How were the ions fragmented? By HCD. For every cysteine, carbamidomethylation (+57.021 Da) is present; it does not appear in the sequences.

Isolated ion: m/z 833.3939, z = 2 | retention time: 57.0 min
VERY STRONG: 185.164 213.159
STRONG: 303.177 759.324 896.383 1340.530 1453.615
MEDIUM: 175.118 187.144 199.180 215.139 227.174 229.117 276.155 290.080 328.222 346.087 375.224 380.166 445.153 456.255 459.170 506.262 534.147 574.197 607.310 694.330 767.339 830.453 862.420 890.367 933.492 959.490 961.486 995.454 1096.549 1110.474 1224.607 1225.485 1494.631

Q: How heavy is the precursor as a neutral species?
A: 1664.773 Da, i.e. (m/z − 1.00728) × 2.

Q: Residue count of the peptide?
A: 14 residues long.

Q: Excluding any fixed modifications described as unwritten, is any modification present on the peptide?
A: No.

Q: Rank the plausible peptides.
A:
1. VLIDDDVECTMVEK (prob. 0.90)

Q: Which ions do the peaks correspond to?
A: 185.164 -> a2; 199.180 -> int LI-28; 213.159 -> b2; 227.174 -> int LI; 229.117 -> int ID; 276.155 -> y2; 290.080 -> int EC; 346.087 -> int DDD; 375.224 -> y3; 445.153 -> int DDDV; 459.170 -> int IDDD; 506.262 -> y4; 607.310 -> y5; 767.339 -> y6; 896.383 -> y7; 995.454 -> y8; 1110.474 -> y9; 1340.530 -> y11; 1453.615 -> y12

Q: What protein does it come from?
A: Protein kinase C delta type (PRKCD, Q05655), residues 385 to 398.

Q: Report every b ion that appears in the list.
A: b2.

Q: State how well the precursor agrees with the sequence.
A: The theoretical value, m/z 833.3891, yields a relative error of +5.7 ppm.